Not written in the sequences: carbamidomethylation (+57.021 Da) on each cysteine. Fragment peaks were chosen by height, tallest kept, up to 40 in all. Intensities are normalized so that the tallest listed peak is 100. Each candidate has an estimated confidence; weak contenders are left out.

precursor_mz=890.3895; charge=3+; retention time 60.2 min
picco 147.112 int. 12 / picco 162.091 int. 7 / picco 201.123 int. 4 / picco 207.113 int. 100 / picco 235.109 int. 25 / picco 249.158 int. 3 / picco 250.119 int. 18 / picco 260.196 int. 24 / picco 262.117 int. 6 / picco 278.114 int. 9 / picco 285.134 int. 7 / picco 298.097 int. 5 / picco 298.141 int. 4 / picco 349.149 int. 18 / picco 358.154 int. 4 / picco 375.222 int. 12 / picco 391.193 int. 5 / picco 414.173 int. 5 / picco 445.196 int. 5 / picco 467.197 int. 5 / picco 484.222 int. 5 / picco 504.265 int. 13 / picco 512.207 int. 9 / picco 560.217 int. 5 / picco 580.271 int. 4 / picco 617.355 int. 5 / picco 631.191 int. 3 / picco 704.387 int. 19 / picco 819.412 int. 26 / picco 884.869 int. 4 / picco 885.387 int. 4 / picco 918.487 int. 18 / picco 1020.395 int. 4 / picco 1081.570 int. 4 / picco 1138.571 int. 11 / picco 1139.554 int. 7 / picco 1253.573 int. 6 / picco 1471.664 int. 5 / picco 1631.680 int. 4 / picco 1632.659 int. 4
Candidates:
#1 SFNYIEFHCSMDGYVDSIEDLK - firm, 99%
Precursor mass error: +0.2 ppm
Matched intensity: 85%
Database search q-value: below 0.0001
Neutral mass: 2668.147 Da
Annotated peaks: {"207.11": "a2+", "819.41": "y7+", "235.11": "b2+", "260.20": "y2+", "704.39": "y6+", "250.12": "internal-NY-CO", "349.15": "b3+", "918.49": "y8+", "504.27": "y4+", "147.11": "y1+", "375.22": "y3+", "1138.57": "y10+", "278.11": "internal-NY", "512.21": "b4+", "285.13": "internal-FH", "262.12": "internal-FN", "1253.57": "y11+", "484.22": "a4+", "298.10": "internal-HC", "391.19": "internal-NYI", "1471.66": "y13+", "617.36": "y5+", "884.87": "y15++", "1631.68": "y14+", "201.12": "internal-SI"}

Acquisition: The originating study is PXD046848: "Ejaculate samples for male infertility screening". The sample originates from Homo sapiens. Conditions of this sample: material: whole ejaculate; clinical group: healthy normozoospermic fertile. Protease used: trypsin. Recorded on Q Exactive HF.